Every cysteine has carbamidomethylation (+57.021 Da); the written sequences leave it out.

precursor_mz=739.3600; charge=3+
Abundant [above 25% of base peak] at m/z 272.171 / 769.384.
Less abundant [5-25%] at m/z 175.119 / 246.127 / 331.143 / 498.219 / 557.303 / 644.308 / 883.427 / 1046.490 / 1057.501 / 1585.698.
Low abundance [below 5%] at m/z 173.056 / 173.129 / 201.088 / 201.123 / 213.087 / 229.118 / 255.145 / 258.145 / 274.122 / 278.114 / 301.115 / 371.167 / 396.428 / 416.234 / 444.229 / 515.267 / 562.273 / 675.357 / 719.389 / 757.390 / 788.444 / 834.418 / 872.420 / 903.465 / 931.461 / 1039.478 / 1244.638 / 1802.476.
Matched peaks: {"y1 +R": 175.119, "y2 +P": 272.171, "y5 +GID": 557.303, "y7 +PD": 769.384, "y8 +N": 883.427, "y9 +Y": 1046.490, "b2 +CI": 274.122, "b3 +G": 331.143, "b4 +I": 444.229, "b5 +A": 515.267, "b6 +E": 644.308, "b7 +I": 757.390, "b8 +D": 872.420, "b10 +GQ": 1057.501, "y2-17": 255.145, "a2": 246.127, "a4": 416.234, "internal DG": 173.056, "internal AE": 201.088, "internal ID-28": 201.123, "internal PD": 213.087, "internal ID": 229.118, "internal YN": 278.114, "internal DGQ": 301.115, "internal PDGID": 498.219}
Best hit: CIGIAEIDGQIYNPDGIDPR 0.99
Modifications: only the fixed ones
Elemental formula: C95H150N26O33S
Calculated monoisotopic mass: 2215.0579 Da
Error: +0.1 ppm
Bond coverage: 14 of 19
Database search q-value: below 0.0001
From protein: Glutamate dehydrogenase (G4LYZ1)
Location: 302-321
Measured neutral mass: 2215.058 Da

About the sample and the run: The sample originates from Schistosoma mansoni. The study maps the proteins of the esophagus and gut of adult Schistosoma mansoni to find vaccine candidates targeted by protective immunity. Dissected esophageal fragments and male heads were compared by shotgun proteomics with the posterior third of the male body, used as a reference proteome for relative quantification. Conditions of this sample: material: esophageal fragment; time: adult, 45 days after mouse infection. Digestion enzyme: trypsin.